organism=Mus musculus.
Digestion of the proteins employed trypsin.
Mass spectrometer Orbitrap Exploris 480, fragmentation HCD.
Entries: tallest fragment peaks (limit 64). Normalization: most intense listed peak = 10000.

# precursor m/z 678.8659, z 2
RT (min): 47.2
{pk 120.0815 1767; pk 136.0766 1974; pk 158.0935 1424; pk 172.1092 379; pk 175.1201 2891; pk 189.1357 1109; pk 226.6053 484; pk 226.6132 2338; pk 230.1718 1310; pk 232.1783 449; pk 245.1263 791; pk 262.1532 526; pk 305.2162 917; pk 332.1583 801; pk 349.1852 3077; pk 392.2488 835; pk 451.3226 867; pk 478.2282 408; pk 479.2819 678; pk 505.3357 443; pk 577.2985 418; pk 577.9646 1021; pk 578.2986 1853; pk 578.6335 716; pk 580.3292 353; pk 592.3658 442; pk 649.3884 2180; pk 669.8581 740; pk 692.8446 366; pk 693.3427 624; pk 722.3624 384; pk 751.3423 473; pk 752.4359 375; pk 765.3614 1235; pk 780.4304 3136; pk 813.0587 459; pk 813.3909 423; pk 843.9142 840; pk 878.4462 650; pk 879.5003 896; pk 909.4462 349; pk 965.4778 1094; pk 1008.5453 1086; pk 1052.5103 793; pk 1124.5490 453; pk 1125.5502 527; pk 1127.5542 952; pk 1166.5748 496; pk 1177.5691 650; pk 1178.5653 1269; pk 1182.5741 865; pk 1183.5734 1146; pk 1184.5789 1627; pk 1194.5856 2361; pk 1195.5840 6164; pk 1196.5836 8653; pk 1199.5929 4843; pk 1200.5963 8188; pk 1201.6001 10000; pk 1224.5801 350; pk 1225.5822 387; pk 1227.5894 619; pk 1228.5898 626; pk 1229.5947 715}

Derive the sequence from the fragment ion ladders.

The precursor appears at m/z 678.8659 with charge 2+; its neutral mass is 1355.717 Da.

y fragments, read from the C-terminus, starting with one water and one proton (19.018):
y1 175.1201: +156.1023 = R
y2 262.1532: +87.0331 = S
y3 349.1852: +87.0320 = S
y4 478.2282: +129.0430 = E
y5 577.2985: +99.0703 = V
y7 765.3614: +188.0629 = a gap, perhaps G + M, or S + T
y8 878.4462: +113.0848 = L/I
y9 965.4778: +87.0316 = S
Step from the final y ion to the whole peptide (MH+): 391.25 = S with the terminal +304.21

We read the b series from the N-terminus, starting from a proton (1.007):
b1 392.2488: +391.2415 = S with the terminal +304.21
b2 479.2819: +87.0331 = S
b3 592.3658: +113.0839 = L/I
b4 649.3884: +57.0226 = G
b5 780.4304: +131.0420 = M
b6 879.5003: +99.0699 = V
b7 1008.5453: +129.0450 = E
(MH+ - H2O) less the final b ion: 330.17 = unidentified residues

Assigned peptide [TMTpro]-SSLGMVESSR, theoretical mass 1355.704 Da. Note that the steps do not separate L from I.

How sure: 0.99
Peak assignments:
| m/z | ion |
|---|---|
| 175.1201 | y1 |
| 262.1532 | y2 |
| 349.1852 | y3 |
| 478.2282 | y4 |
| 577.2985 | y5 |
| 765.3614 | y7 |
| 878.4462 | y8 |
| 965.4778 | y9 |
| 392.2488 | b1 |
| 479.2819 | b2 |
| 592.3658 | b3 |
| 649.3884 | b4 |
| 780.4304 | b5 |
| 879.5003 | b6 |
| 1008.5453 | b7 |
| 158.0935 | y1-NH3 |
| 245.1263 | y2-NH3 |
| 332.1583 | y3-NH3 |
| 752.4359 | a5 |
| 669.8581 | prec-H2O++ |
| 305.2162 | intact tag |